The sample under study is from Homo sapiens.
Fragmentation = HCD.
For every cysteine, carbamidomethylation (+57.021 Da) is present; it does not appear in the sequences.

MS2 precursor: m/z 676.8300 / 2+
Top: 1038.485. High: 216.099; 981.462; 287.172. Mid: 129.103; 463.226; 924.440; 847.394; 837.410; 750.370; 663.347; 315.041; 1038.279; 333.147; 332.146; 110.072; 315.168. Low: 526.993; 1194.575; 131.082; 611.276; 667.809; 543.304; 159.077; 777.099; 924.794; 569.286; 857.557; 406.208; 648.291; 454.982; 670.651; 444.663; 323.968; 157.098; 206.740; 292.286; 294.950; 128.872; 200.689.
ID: SAGVGGSSSSLGSGSR [99%]
PTMs: none
Monoisotopic mass: 1351.6328 Da
Precursor error: +9.4 ppm
Cleavages seen: 10 of 15
Measured neutral mass: 1351.645 Da
Residues the ladder does not order: S1-A2, S10-L11, S13-R16
Fragment annotation: 406.21 = y4 | 463.23 = y5 +G | 663.35 = y7 +SL | 750.37 = y8 +S | 837.41 = y9 +S | 924.44 = y10 +S | 981.46 = y11 +G | 1038.49 = y12 +G | 569.29 = y13++ +V | 1194.58 = y14 +G | 159.08 = b2 +SA | 216.10 = b3 +G | 315.17 = b4 +V | 131.08 = a2 | 287.17 = a4 | 129.10 = internal-GV-CO | 157.10 = internal-GV